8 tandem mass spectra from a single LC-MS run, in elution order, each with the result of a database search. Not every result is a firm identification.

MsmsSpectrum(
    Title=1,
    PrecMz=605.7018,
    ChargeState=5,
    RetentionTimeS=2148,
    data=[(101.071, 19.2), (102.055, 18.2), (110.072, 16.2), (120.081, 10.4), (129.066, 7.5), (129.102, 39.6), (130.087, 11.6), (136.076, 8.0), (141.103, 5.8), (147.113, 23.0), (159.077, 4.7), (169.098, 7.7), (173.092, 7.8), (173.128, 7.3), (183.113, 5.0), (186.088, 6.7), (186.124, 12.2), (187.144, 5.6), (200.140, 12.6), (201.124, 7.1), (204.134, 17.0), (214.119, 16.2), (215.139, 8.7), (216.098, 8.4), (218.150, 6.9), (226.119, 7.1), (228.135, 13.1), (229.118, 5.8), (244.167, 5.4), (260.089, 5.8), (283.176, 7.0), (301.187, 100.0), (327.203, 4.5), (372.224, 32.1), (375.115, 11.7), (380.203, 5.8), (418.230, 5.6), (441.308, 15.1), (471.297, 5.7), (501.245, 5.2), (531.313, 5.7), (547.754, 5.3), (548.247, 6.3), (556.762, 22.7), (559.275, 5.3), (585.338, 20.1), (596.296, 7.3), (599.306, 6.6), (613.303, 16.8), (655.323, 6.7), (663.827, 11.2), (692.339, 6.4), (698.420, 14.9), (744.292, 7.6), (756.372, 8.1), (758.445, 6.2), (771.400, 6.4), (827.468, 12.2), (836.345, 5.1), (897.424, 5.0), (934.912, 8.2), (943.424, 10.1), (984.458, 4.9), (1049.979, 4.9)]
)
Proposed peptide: KNHKEEMSQLTGQN[Deamidated]SGDVNVEINVAPGK, moderate; or KNHKEEMSQLTGQNSGDVN[Deamidated]VEINVAPGK, very weak
The site of the modification is ambiguous.
Peaks accounted for (top candidate): y1 (147.11) | y2 (204.13) | y3 (301.19) | y4 (372.22) | y5 (471.30) | y6 (585.34) | y7 (698.42) | y8 (827.47) | b3 (380.20) | b7 (897.42) | b8 (984.46) | b9(2+) (556.76) | b10(2+) (613.30) | b11(2+) (663.83) | b12(2+) (692.34) | b13(2+) (756.37) | b17(2+) (943.42) | b19(2+) (1049.98) | y1-H2O (129.10) | y1-NH3 (130.09) | y2-H2O (186.12) | y3-H2O (283.18) | b2-NH3 (226.12) | b9-H2O(2+) (547.75) | b9-NH3(2+) (548.25) | b17-NH3(2+) (934.91) | internal AP-CO (141.10) | internal TG (159.08) | internal AP (169.10) | internal GQ (186.09) | internal LT-CO (187.14) | internal IN-CO (200.14) | internal VE-CO (201.12) | internal VN (214.12) | internal LT (215.14) | internal SQ (216.10) | internal IN (228.14) | internal VE (229.12) | internal N[Deamidated]SG (260.09) | internal INV (327.20) | internal N[Deamidated]SGD (375.12) | imm. Q (101.07) | imm. E (102.06) | imm. H (110.07)

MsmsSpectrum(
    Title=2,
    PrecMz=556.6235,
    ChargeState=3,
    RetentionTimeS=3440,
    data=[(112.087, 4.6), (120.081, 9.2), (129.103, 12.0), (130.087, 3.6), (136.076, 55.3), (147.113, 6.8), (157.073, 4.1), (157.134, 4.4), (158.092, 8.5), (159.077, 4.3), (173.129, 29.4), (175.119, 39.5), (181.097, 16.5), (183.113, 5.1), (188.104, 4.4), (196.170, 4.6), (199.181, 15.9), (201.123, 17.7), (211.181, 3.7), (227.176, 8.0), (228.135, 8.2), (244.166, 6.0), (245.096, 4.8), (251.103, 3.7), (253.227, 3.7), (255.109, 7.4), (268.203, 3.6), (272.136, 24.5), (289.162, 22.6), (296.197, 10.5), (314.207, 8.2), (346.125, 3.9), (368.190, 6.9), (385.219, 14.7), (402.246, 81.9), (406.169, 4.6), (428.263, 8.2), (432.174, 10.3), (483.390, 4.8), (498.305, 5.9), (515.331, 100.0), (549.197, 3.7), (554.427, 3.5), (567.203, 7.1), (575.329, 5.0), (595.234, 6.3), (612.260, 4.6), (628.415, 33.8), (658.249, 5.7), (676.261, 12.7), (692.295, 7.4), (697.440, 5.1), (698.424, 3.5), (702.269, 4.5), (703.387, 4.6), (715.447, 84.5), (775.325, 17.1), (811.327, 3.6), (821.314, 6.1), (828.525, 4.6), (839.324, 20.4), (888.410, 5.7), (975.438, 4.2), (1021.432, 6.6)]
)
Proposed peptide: no confident match

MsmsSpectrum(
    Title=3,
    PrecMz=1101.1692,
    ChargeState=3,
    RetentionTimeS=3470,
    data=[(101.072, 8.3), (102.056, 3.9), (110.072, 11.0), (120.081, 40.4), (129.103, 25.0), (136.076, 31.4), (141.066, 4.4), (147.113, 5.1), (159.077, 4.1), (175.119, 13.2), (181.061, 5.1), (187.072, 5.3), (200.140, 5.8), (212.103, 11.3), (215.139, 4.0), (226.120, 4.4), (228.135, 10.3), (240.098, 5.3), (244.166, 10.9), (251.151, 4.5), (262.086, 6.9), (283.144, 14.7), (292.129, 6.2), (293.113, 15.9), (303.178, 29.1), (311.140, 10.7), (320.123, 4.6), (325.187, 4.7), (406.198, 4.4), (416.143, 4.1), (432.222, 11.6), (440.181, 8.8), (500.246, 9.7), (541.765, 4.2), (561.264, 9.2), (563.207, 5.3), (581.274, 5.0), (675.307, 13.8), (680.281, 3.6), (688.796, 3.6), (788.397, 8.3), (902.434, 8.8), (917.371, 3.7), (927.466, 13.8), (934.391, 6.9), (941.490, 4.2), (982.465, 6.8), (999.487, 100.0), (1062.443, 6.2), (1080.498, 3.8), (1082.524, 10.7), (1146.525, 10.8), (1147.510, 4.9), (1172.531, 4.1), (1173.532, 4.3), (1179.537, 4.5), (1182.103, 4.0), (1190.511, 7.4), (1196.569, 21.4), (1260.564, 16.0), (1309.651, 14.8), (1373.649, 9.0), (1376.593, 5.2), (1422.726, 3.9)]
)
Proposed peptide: ADNN[Deamidated]FNKEQQN[Deamidated]AFYEILNM[Oxidation]PNLNEEQR, weak; or ADN[Deamidated]NFNKEQQN[Deamidated]AFYEILNM[Oxidation]PNLNEEQR, very weak; or ADN[Deamidated]NFNKEQQNAFYEILNM[Oxidation]PNLNEEQR picked at isotope +1, very weak
Peaks accounted for (top candidate): y1 (175.12) | y2 (303.18) | y3 (432.22) | y4 (561.26) | y5 (675.31) | y6 (788.40) | y7 (902.43) | y8 (999.49) | y8(2+) (500.25) | y9 (1146.53) | y10 (1260.56) | y11 (1373.65) | b2 (187.07) | b4 (416.14) | b5 (563.21) | b8 (934.39) | b9 (1062.44) | b10 (1190.51) | b12(2+) (688.80) | y8-NH3 (982.47) | y9-CH4SO (1082.52) | y10-CH4SO (1196.57) | y11-CH4SO (1309.65) | b8-NH3 (917.37) | b12-NH3(2+) (680.28) | a2 (159.08) | internal LN-CO (200.14) | internal PN (212.10) | internal LN (228.14) | internal NM[Oxidation] (262.09) | internal FY-CO (283.14) | internal YE (293.11) | internal FY (311.14) | internal PNL (325.19) | internal YEI (406.20) | internal FYE (440.18) | imm. Q (101.07) | imm. E (102.06) | imm. F (120.08) | imm. Y (136.08)

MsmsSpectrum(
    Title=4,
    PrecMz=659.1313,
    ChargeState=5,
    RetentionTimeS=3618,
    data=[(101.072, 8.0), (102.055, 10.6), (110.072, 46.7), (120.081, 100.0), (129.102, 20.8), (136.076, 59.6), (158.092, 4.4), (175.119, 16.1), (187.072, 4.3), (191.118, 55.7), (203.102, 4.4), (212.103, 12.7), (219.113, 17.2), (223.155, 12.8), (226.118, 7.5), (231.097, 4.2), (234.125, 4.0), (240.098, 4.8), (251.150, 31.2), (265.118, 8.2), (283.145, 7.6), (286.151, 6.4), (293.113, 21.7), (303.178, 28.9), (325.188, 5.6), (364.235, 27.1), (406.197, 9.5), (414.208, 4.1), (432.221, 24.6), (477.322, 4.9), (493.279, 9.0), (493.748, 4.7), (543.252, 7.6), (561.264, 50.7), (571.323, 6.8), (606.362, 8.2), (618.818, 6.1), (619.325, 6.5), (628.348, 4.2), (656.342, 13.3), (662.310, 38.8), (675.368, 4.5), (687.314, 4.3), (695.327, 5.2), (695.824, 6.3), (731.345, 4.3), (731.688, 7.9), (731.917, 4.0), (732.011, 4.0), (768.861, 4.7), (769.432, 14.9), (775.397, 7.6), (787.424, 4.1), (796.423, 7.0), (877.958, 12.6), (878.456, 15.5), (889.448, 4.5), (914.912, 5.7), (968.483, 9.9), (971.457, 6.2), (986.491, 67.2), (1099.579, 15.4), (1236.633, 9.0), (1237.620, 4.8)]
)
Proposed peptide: ADNKFNKEQQN[Deamidated]AFYEILHLPNLTEEQR picked at isotope +1, moderate; or ADNKFNKEQ[Deamidated]QNAFYEILHLPNLTEEQR picked at isotope +1, very weak
Peaks accounted for (top candidate): y1 (175.12) | y2 (303.18) | y3 (432.22) | y4 (561.26) | y5 (662.31) | y6 (775.40) | y7 (889.45) | y8 (986.49) | y8(2+) (493.75) | y9 (1099.58) | y10 (1236.63) | y10(2+) (618.82) | y11(2+) (675.37) | y13(2+) (796.42) | y14(2+) (877.96) | b2 (187.07) | b12(2+) (695.33) | b13(2+) (768.86) | b15(2+) (914.91) | b16(2+) (971.46) | b18(3+) (731.35) | y1-NH3 (158.09) | y2-NH3 (286.15) | y3-H2O (414.21) | y4-H2O (543.25) | y8-H2O (968.48) | y13-H2O(2+) (787.42) | internal AF-CO (191.12) | internal TE-CO (203.10) | internal PN (212.10) | internal AF (219.11) | internal LH-CO (223.16) | internal TE (231.10) | internal LH (251.15) | internal YE-CO (265.12) | internal YE (293.11) | internal LPN (325.19) | internal ILH (364.24) | internal YEI (406.20) | internal ILHL (477.32) | internal EILH (493.28) | imm. Q (101.07) | imm. E (102.06) | imm. H (110.07) | imm. F (120.08) | imm. Y (136.08) | y10(2+) isotope (619.33) | b12(2+) isotope (695.82) | y14(2+) isotope (878.46)

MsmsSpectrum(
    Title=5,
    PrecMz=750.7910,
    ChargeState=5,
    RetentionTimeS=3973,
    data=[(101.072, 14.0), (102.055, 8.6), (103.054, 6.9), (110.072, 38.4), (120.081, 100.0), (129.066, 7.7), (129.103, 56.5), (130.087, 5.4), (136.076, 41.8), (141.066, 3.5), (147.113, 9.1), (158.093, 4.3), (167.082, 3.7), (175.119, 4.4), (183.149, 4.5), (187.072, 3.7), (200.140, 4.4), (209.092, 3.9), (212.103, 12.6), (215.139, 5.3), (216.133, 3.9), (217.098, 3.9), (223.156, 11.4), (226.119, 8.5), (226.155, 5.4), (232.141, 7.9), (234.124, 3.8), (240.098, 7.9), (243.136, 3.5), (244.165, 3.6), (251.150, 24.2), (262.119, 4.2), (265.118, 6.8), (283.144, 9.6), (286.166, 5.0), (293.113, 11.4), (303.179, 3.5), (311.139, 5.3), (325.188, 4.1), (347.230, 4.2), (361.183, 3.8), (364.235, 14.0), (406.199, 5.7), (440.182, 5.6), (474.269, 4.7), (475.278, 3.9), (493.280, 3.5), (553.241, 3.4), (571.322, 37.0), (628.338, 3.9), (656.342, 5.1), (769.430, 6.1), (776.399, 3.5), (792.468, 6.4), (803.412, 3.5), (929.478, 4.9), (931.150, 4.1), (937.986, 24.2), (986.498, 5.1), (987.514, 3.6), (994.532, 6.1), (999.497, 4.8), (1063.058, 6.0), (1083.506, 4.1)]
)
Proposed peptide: FNKEQQNAFYEILHLPNLTEEQRN[Deamidated]GFIQSLK, moderate; or FNKEQQNAFYEILHLPN[Deamidated]LTEEQRNGFIQSLK, very weak
The site of the modification is ambiguous.
Peaks accounted for (top candidate): y1 (147.11) | y3 (347.23) | y7 (792.47) | y16(2+) (937.99) | y17(2+) (994.53) | y18(2+) (1063.06) | b2 (262.12) | y1-H2O (129.10) | y1-NH3 (130.09) | b15-H2O(2+) (929.48) | a2 (234.12) | internal LPN (325.19) | internal ILH (364.24) | internal YEI (406.20) | internal FYE (440.18) | internal EILH (493.28) | imm. Q (101.07) | imm. E (102.06) | imm. H (110.07) | imm. F (120.08) | imm. Y (136.08)

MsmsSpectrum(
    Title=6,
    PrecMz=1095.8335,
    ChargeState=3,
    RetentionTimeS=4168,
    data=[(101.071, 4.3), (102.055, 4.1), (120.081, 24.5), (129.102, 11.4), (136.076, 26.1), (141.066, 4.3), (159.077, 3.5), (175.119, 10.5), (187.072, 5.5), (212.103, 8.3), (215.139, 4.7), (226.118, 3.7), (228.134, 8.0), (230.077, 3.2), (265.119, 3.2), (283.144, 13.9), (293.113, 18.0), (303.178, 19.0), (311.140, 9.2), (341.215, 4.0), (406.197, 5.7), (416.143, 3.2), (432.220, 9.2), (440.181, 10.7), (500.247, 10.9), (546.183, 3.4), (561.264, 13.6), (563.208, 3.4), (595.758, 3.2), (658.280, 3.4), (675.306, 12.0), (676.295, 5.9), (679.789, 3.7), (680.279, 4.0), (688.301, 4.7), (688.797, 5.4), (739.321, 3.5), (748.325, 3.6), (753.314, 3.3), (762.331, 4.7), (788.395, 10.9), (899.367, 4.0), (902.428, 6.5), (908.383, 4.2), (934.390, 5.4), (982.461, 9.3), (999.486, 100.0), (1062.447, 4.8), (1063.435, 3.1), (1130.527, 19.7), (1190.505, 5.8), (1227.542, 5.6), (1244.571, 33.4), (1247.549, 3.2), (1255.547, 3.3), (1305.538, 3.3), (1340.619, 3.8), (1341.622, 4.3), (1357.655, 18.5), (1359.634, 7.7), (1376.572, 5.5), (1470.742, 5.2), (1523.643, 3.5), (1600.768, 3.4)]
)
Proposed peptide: ADN[Deamidated]NFNKEQQN[Deamidated]AFYEILNMPNLNEEQR, moderate; or ADNN[Deamidated]FNKEQQN[Deamidated]AFYEILNMPNLNEEQR, very weak
The site of the modification is ambiguous.
Peaks accounted for (top candidate): y1 (175.12) | y2 (303.18) | y3 (432.22) | y4 (561.26) | y5 (675.31) | y6 (788.40) | y7 (902.43) | y8 (999.49) | y8(2+) (500.25) | y9 (1130.53) | y10 (1244.57) | y11 (1357.66) | y12 (1470.74) | b2 (187.07) | b4 (416.14) | b5 (563.21) | b8 (934.39) | b9 (1062.45) | b10 (1190.51) | b10(2+) (595.76) | b11 (1305.54) | b12 (1376.57) | b12(2+) (688.80) | b13 (1523.64) | b13(2+) (762.33) | b15(2+) (908.38) | y5-NH3 (658.28) | y8-NH3 (982.46) | y10-NH3 (1227.54) | y11-NH3 (1340.62) | b5-NH3 (546.18) | b12-H2O(2+) (679.79) | b12-NH3(2+) (680.28) | b13-H2O(2+) (753.31) | b15-H2O(2+) (899.37) | a2 (159.08) | internal PN (212.10) | internal LN (228.13) | internal N[Deamidated]N (230.08) | internal YE-CO (265.12) | internal FY-CO (283.14) | internal YE (293.11) | internal FY (311.14) | internal YEI (406.20) | internal FYE (440.18) | imm. Q (101.07) | imm. E (102.06) | imm. F (120.08) | imm. Y (136.08) | y11-NH3 isotope (1341.62)

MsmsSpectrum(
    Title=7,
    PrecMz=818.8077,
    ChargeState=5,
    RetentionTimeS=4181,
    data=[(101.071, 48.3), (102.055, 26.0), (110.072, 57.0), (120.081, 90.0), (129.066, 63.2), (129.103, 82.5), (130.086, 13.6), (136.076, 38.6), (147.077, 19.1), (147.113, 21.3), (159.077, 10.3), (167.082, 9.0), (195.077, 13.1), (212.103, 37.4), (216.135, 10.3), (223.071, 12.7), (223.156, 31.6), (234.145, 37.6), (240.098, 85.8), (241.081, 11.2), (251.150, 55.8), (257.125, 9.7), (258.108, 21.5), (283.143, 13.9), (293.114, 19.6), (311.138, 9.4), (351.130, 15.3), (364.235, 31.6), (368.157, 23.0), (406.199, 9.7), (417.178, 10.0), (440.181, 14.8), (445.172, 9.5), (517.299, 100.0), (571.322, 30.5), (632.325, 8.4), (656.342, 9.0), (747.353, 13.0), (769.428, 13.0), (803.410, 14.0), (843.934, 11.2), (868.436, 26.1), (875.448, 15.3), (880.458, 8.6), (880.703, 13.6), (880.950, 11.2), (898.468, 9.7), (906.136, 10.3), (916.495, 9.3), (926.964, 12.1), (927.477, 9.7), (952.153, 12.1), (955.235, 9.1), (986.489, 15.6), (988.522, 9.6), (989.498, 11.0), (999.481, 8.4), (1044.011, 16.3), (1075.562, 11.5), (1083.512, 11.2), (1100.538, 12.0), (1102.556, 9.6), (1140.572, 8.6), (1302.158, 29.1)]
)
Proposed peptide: EQQN[Deamidated]AFYEILHLPNLTEEQRN[Deamidated]GFIQSLKDDPSVSK, weak; or EQQN[Deamidated]AFYEILHLPN[Deamidated]LTEEQRNGFIQSLKDDPSVSK, very weak; or EQQNAFYEILHLPN[Deamidated]LTEEQRN[Deamidated]GFIQSLKDDPSVSK, very weak; or EQQNAFYEILHLPNLTEEQRN[Deamidated]GFIQ[Deamidated]SLKDDPSVSK, very weak
The site of the modification is ambiguous.
Peaks accounted for (top candidate): y1 (147.11) | y2 (234.15) | y5 (517.30) | y6 (632.33) | y7 (747.35) | y8 (875.45) | y9 (988.52) | y10 (1075.56) | y23(2+) (1302.16) | y23(3+) (868.44) | y24(3+) (906.14) | b2 (258.11) | y1-H2O (129.10) | y1-NH3 (130.09) | y2-H2O (216.14) | b2-H2O (240.10) | b2-NH3 (241.08) | b3-H2O (368.16) | a1 (102.06) | internal PN (212.10) | internal LH-CO (223.16) | internal LH (251.15) | internal QQ (257.13) | internal FY-CO (283.14) | internal YE (293.11) | internal FY (311.14) | internal ILH (364.24) | internal YEI (406.20) | internal FYE (440.18) | imm. Q (101.07) | imm. H (110.07) | imm. F (120.08) | imm. Y (136.08)

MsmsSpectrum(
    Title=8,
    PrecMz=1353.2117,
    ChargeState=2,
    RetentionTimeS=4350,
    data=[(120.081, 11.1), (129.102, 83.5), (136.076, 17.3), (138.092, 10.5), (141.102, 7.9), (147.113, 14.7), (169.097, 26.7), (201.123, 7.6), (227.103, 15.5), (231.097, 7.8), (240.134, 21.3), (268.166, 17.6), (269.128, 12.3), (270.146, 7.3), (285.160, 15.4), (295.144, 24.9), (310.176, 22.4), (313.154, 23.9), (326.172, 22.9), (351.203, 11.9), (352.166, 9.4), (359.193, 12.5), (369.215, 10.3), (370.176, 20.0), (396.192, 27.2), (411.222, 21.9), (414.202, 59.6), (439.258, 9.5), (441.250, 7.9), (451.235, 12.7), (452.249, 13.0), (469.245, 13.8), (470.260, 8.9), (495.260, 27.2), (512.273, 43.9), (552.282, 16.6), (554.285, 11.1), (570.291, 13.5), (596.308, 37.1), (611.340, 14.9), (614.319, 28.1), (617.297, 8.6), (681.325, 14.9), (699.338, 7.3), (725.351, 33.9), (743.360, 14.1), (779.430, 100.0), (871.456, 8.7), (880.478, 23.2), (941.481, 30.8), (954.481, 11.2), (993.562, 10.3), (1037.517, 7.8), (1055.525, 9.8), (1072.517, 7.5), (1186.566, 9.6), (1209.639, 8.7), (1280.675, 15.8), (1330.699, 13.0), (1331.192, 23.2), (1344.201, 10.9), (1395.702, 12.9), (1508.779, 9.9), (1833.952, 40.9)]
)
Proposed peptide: TPAAAAAMNLASPRTAVAPSAVNLADPR picked at isotope +1, weak; or TPAAAAAMN[Deamidated]LASPRTAVAPSAVNLADPR, very weak; or PGLPAM[Oxidation]ALLTALDDTLPEEAQGPGRR, very weak
Peaks accounted for (top candidate): y12 (1209.64) | y13 (1280.68) | b3 (270.15) | b7 (554.29) | y3-NH3 (370.18) | p-NH3(2+) (1344.20)

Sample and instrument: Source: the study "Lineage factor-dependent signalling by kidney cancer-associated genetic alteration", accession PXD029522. Taxonomy: Homo sapiens. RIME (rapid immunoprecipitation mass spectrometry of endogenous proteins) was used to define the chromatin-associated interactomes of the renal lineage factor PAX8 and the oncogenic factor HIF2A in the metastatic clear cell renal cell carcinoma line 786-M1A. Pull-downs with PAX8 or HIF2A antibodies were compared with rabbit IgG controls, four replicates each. Sample conditions: material: cells; health: clear cell renal cell carcinoma; treatment: rabbit IgG control pull-down. Cleavage enzyme: trypsin. MS instrument: Q Exactive | fragmentation: HCD.